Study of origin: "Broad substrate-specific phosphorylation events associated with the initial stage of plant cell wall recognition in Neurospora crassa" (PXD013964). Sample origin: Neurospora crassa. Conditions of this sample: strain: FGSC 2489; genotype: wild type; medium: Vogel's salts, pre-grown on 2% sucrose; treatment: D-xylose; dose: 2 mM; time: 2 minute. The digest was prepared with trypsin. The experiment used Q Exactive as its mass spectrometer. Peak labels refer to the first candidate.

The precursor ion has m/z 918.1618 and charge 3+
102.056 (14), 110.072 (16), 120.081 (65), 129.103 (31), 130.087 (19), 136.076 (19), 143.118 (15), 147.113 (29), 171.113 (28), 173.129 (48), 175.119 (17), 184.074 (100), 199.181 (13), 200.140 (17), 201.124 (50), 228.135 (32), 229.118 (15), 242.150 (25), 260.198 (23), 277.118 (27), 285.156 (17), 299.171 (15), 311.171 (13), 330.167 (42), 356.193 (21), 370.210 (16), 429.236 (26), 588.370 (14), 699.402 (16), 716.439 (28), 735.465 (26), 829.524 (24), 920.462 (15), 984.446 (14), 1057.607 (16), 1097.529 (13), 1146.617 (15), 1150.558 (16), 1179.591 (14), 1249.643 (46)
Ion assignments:
147.11	y1 +K
260.20	y2 +L
588.37	y5 +NTI
716.44	y6 +Q
829.52	y7 +I
201.12	b2 +SL
330.17	b3 +E
429.24	b4 +V
1249.64	b12
129.10	y1-H2O
130.09	y1-NH3
699.40	y6-NH3
173.13	a2
143.12	internal AV-CO
171.11	internal AV
229.12	internal EV
242.15	internal IQ
277.12	internal FE
356.19	internal IQN
102.06	immonium E
110.07	immonium H
120.08	immonium F
Assignment: SLEVISSHPEAVFEVADLIQNTILK, very likely
Explained intensity: 62%
Backbone bonds with an ion: 9 of 24
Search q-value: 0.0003
Protein match: E3 ubiquitin-protein ligase TOM1-like (B11B22.010, Q9P4Z1)
Taxon: Neurospora crassa
Observed mass: 2751.464 Da
Order not fixed by the main ion series: S1-L2, I5-V12, F13-L18, N21-I23